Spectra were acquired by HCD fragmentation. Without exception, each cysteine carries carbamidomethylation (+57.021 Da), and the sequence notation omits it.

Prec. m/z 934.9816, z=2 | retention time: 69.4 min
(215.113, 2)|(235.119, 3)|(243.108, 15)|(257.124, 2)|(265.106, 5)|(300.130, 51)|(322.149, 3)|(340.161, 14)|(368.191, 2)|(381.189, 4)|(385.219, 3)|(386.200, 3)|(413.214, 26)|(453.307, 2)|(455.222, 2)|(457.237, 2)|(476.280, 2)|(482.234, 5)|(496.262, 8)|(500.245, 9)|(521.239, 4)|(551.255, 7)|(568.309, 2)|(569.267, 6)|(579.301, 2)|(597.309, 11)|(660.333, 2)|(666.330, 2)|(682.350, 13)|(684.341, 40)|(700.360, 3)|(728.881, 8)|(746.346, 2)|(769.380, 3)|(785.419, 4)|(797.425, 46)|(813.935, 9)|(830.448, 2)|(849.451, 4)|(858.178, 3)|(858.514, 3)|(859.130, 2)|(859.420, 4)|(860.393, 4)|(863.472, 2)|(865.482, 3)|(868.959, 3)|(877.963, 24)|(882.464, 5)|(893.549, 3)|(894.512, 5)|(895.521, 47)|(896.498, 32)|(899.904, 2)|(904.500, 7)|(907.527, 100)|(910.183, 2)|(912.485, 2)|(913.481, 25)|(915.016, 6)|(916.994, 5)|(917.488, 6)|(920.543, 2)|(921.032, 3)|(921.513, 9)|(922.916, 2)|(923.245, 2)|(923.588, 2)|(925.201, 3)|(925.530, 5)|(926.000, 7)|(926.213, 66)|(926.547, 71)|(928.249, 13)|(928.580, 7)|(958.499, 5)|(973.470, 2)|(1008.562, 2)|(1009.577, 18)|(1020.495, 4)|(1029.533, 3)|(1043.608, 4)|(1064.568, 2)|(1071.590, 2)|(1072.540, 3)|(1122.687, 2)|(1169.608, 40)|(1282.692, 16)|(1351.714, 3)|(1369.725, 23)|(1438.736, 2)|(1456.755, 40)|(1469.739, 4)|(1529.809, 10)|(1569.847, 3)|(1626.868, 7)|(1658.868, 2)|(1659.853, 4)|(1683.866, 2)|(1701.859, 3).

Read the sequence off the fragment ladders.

With m/z 934.9816 and charge 2+, the precursor has a neutral mass of 1867.949 Da.

Starting from water plus a proton (19.018), the y series reads from the C-terminus:
y 340.161: +321.143 = a gap that this step does not resolve
y 496.262: +156.101 = R
y 597.309: +101.047 = T
y 684.341: +87.032 = S
y 797.425: +113.084 = L/I
y 896.498: +99.073 = V
y 1009.577: +113.079 = L/I
y 1169.608: +160.031 = C(+57.02)
y 1282.692: +113.084 = L/I
y 1369.725: +87.033 = S
y 1456.755: +87.030 = S
y 1569.847: +113.092 = L/I
The whole peptide (MH+) lies 299.11 above the last y ion, matching a gap that this step does not resolve

Series: b; read from: N-terminus; start: a proton (1.007):
b 243.108: +242.101 = perhaps N + Q (order unknown)
b 300.130: +57.022 = G
b 413.214: +113.084 = L/I
b 500.245: +87.031 = S
b 700.360: +200.115 = perhaps L/I + S, or T + V (order unknown)
b 860.393: +160.033 = C(+57.02)
b 973.470: +113.077 = L/I
b 1072.540: +99.070 = V
b 1529.809: +457.269 = a gap that this step does not resolve
b 1626.868: +97.059 = P
What is left from the last b ion to MH+ less water: 224.08 = perhaps H + S (order unknown)

These steps get as far as [242.101 Da]GLSSLCLVLSTRP[224.08 Da], leaving the gaps open. L = Leu or Ile.

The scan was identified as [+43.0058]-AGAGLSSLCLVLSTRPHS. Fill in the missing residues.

[+43.0058]-AGA accounts for the 242.101 gap (calc. 242.102).
HS accounts for the 224.08 gap (calc. 224.091).
The peptide's calculated mass is 1867.957 Da.

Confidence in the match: confident
Peak annotations: 215.113 = a3, 235.119 = PH internal, 243.108 = b3, 300.130 = b4, 322.149 = y3-H2O, 340.161 = y3, 385.219 = a5, 413.214 = b5, 482.234 = b6-H2O, 496.262 = y4, 500.245 = b6, 569.267 = b7-H2O, 579.301 = y5-H2O, 597.309 = y5, 666.330 = y6-H2O, 682.350 = b8-H2O, 684.341 = y6, 700.360 = b8, 728.881 = y13 2+, 785.419 = y14 2+, 797.425 = y7, 813.935 = b16 2+, 849.451 = y16 2+, 860.393 = b9, 868.959 = y17-H2O 2+, 877.963 = y17 2+, 882.464 = b17 2+, 896.498 = y8, 973.470 = b10, 1009.577 = y9, 1072.540 = b11, 1169.608 = y10, 1282.692 = y11, 1351.714 = y12-H2O, 1369.725 = y12, 1438.736 = y13-H2O, 1456.755 = y13, 1529.809 = b15, 1569.847 = y14, 1626.868 = b16